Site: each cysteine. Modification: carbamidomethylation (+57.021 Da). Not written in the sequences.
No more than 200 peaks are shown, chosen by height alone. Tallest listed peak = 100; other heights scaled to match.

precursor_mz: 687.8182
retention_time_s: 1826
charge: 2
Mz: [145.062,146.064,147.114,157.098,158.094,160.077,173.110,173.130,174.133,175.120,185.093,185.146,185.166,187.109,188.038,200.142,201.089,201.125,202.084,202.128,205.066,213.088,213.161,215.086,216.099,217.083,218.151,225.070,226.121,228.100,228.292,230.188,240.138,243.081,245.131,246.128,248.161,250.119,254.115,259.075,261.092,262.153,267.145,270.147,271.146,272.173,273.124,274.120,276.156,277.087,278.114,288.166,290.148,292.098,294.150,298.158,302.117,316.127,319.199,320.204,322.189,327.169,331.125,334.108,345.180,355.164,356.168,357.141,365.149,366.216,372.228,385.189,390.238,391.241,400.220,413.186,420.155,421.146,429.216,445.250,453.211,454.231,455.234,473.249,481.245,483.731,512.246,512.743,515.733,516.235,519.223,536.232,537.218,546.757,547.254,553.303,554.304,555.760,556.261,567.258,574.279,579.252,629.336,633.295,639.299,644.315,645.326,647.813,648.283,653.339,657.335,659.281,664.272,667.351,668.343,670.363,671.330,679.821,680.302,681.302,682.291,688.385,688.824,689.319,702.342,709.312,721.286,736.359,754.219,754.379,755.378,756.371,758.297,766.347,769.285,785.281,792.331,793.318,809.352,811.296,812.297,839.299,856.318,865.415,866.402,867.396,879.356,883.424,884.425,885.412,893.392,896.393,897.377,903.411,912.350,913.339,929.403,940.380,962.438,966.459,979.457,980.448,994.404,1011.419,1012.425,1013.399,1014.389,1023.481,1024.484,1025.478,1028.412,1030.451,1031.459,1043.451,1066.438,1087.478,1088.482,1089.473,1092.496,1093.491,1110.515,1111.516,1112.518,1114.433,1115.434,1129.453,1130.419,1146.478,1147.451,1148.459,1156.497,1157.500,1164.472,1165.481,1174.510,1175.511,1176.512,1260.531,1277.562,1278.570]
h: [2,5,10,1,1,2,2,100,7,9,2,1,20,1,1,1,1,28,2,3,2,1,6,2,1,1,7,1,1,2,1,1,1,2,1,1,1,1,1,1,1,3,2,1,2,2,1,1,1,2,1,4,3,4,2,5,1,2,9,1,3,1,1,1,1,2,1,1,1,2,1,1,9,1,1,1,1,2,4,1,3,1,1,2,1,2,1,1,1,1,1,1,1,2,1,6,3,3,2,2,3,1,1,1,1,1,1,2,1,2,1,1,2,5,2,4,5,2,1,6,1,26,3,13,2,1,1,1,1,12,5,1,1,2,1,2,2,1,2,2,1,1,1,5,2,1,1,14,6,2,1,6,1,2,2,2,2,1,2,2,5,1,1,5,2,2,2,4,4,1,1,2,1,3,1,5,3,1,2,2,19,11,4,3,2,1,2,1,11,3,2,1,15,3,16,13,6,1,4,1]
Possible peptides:
1. TVSGM(ox)ESNYATAK (prob. 0.99)
Modifications: oxidation on M5; Formula: C56H91N15O23S; Theoretical neutral mass: 1373.6133 Da; Matched intensity: 51%; Bonds covered: 11 of 12; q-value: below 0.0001; Protein's organism: Bombyx mori; Precursor neutral mass: 1373.622 Da; Stretches of unproven order: T1-V2
Fragment assignments: 173.130 -> a2, 201.125 -> b2, 1110.515 -> y11-CH4SO, 1174.510 -> y11, 883.424 -> y8, 1175.511 -> y11+i, 754.379 -> y7, 1111.516 -> y11-CH4SO+i, 147.114 -> y1, 319.199 -> y3, 390.238 -> y4, 174.133 -> a2+i, 218.151 -> y2, 553.303 -> y5, 884.425 -> y8+i, 1176.512 -> y11+2i, 1087.478 -> y10, 755.378 -> y7+i, 667.351 -> y6, 865.415 -> y8-H2O, 1023.481 -> y10-CH4SO, 292.098 -> int(SGM(ox)), 1112.518 -> y11-CH4SO+2i, 1024.484 -> y10-CH4SO+i, 1088.482 -> y10+i, 554.304 -> y5+i, 202.128 -> b2+i, 277.087 -> int(M(ox)E), 205.066 -> int(GM(ox)), 483.731 -> y9-CH4SO^2, 866.402 -> y8-NH3, 1030.451 -> y9, 966.459 -> y9-CH4SO, 1093.491 -> b11-CH4SO, 1156.497 -> y11-H2O, 145.062 -> int(SG), 202.084 -> int(SN), 391.241 -> y4+i, 372.228 -> y4-H2O, 327.169 -> b4-H2O, 1031.459 -> y9+i, 345.180 -> b4, 515.733 -> y9^2, 334.108 -> int(GM(ox)E), 187.109 -> int(VS), 736.359 -> y7-H2O, 1157.500 -> y11-H2O+i, 217.083 -> int(ES), 516.235 -> y9^2+i, 320.204 -> y3+i, 365.149 -> int(SNY), 250.119 -> int(NY-CO), 278.114 -> int(NY), 259.075 -> int(M(ox)E-H2O), 270.147 -> b3-H2O, 579.252 -> y11-NH3^2, 331.125 -> int(ESN), 200.142 -> y2-H2O

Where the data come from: Organism of origin: Bombyx mori. Sample details: material: whole animal; time: egg, freshly laid (white); stage: egg. The proteins were cleaved with trypsin. Precursors were fragmented using HCD; instrument: Orbitrap Exploris 480.